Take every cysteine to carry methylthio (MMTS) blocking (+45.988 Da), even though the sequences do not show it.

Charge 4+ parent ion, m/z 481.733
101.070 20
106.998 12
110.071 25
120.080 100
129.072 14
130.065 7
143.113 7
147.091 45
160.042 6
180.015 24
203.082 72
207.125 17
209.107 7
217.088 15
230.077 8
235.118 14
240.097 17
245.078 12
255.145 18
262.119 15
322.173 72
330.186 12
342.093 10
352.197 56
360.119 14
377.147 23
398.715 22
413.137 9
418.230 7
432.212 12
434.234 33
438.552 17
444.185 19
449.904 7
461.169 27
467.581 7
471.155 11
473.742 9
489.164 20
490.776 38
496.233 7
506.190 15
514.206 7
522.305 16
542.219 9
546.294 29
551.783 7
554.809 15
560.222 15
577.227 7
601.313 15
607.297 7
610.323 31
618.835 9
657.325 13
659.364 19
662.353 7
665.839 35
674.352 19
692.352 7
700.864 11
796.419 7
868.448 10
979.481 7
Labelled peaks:
  255.145 y2
  352.197 y3
  522.305 y5
  659.364 y6
  330.186 y6²⁺
  796.419 y7
  398.715 y7²⁺
  434.234 y8²⁺
  490.776 y9²⁺
  546.294 y10²⁺
  610.323 y11²⁺
  674.352 y12²⁺
  449.904 y12³⁺
  262.119 b2
  377.147 b3
  506.190 b4
  577.227 b5
  665.839 y12-NH3²⁺
  360.119 b3-NH3
  489.164 b4-NH3
  207.125 int PH-CO
  230.077 int ND
  235.118 int PH
  240.097 int QQ(-17.03)
  245.078 int DE
  101.070 imm Q
  110.071 imm H
  120.080 imm F
Best match: FNDEAQQQ(-17.03)LAHHGLPHV
Estimated confidence: 35%
Not ruled out: FNDEAQ(-17.03)QQLAHHGLPHV (30%); FNDEAQQ(-17.03)QLAHHGLPHV (25%)
Taxon: Heligmosomoides polygyrus
Measured neutral mass: 1922.903 Da

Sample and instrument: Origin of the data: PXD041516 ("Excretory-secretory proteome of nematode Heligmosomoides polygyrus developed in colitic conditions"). The sample derives from Heligmosomoides polygyrus bakeri. Conditions of this sample: material: excretory-secretory products; time: L4 stage (6 days post infection). Proteolysis: trypsin. Recorded on LTQ Orbitrap Elite.